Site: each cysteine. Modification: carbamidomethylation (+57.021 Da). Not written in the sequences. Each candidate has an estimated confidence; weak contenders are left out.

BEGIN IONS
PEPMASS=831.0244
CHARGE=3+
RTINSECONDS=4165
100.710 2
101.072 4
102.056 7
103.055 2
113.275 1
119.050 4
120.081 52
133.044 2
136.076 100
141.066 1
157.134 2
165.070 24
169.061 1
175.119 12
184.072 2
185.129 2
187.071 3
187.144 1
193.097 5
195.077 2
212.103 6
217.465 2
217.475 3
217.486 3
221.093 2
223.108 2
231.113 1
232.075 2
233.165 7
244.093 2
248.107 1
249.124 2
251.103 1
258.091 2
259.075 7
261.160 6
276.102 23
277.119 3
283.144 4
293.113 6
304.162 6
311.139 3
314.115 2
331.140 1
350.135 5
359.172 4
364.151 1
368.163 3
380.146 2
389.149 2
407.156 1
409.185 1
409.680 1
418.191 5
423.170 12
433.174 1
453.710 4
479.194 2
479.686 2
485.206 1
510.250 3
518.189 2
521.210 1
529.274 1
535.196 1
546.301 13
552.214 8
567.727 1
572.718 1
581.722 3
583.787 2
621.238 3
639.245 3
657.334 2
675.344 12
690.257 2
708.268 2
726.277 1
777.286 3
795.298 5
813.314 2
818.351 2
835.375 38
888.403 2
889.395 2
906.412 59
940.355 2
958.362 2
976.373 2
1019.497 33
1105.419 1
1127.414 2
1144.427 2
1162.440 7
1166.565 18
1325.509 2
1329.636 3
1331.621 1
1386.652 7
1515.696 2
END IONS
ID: M[Oxidation]QFESSSYEGYFLACEK[GG]ER - almost certain, 99%
Formula: C107H155N27O38S2 | Calculated monoisotopic mass: 2490.0468 Da | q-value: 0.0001 | Observed mass: 2490.051 Da | Residues the ladder does not order: M1-Q2
Fragment matches: 101.072 [imm(Q)]; 102.056 [imm(E)]; 120.081 [imm(F)]; 133.044 [imm(C(cam))]; 136.076 [imm(Y)]; 157.134 [int. LA-CO]; 169.061 [int. EG-H2O]; 175.119 [y1]; 185.129 [int. LA]; 187.071 [int. EG]; 193.097 [int. GY-CO]; 212.103 [b2-CH4SO]; 221.093 [int. GY]; 223.108 [int. SY-CO]; 232.075 [int. AC]; 233.165 [int. FL-CO]; 248.107 [a2]; 249.124 [int. FE-CO]; 251.103 [int. SY]; 258.091 [b2-H2O]; 259.075 [b2-NH3]; 261.160 [int. FL]; 276.102 [b2]; 277.119 [int. FE]; 283.144 [int. YF-CO]; 293.113 [int. YE]; 304.162 [y2]; 311.139 [int. YF]; 350.135 [int. YEG]; 359.172 [b3-CH4SO]; 364.151 [int. FES]; 368.163 [int. GYF]; 380.146 [int. SYE]; 409.185 [y5-H2O²⁺]; 409.680 [y5-NH3²⁺]; 418.191 [y5²⁺]; 423.170 [b3]; 453.710 [y6²⁺]; 510.250 [y7²⁺]; 529.274 [y3-NH3]; 546.301 [y3]; 552.214 [b4]; 583.787 [y8²⁺]; 621.238 [b5-H2O]; 639.245 [b5]; 657.334 [y4-H2O]; 675.344 [y4]; 708.268 [b6-H2O]; 726.277 [b6]; 795.298 [b7-H2O]; 813.314 [b7]; 818.351 [y5-NH3]; 835.375 [y5]; 888.403 [y6-H2O]; 906.412 [y6]; 958.362 [b8-H2O]; 976.373 [b8]; 1019.497 [y7]; 1105.419 [b9]; 1144.427 [b10-H2O]; 1162.440 [b10]; 1166.565 [y8]; 1325.509 [b11]; 1329.636 [y9]; 1386.652 [y10]; 1515.696 [y11]

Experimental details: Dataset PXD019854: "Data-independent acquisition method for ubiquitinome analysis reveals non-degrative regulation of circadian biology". The sample was prepared from Homo sapiens. The sample: strain: U2OS; material: cells; treatment: MG132 (proteasome inhibitor); dose: 10 µM; time: 4 h; medium: DMEM with 10% fetal bovine serum; extract: diGly (K-ε-GG) antibody enrichment; fraction: pool P2. Digest: trypsin. Recorded with HCD fragmentation (instrument: Q Exactive).